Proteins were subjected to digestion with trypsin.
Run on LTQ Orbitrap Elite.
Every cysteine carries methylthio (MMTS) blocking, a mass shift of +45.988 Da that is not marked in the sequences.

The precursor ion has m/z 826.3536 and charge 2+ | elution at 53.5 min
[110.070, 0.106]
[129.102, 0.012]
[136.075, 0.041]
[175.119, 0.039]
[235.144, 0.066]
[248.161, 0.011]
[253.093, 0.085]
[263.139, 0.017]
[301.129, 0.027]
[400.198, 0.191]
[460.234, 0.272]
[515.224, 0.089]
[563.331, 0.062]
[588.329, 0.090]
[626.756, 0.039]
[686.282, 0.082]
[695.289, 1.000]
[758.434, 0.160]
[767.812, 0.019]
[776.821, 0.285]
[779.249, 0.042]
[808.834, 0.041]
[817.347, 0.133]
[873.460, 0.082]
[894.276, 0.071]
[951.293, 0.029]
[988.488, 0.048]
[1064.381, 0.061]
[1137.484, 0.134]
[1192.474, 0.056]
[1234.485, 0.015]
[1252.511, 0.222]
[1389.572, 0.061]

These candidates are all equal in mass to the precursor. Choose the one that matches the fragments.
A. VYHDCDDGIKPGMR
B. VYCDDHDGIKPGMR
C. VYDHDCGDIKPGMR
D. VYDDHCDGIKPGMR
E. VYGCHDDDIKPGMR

A; VYHDCDDGIKPGMR. Match counts for b and y ions: 20 for A, 14 for B, 14 for C, 14 for D and 10 for E.

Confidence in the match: 99%
Fragment matches:
| m/z | ion |
|---|---|
| 175.119 | y1 |
| 460.234 | y4 |
| 588.329 | y5 |
| 758.434 | y7 |
| 873.460 | y8 |
| 988.488 | y9 |
| 1137.484 | y10 |
| 1252.511 | y11 |
| 626.756 | y11^2+ |
| 1389.572 | y12 |
| 695.289 | y12^2+ |
| 776.821 | y13^2+ |
| 263.139 | b2 |
| 400.198 | b3 |
| 515.224 | b4 |
| 779.249 | b6 |
| 894.276 | b7 |
| 951.293 | b8 |
| 1064.381 | b9 |
| 1192.474 | b10 |
| 686.282 | y12-H2O^2+ |
| 767.812 | y13-H2O^2+ |
| 235.144 | a2 |
| 817.347 | prec-H2O^2+ |
| 253.093 | int HD |
| 301.129 | int YH |
| 110.070 | H immonium |
| 136.075 | Y immonium |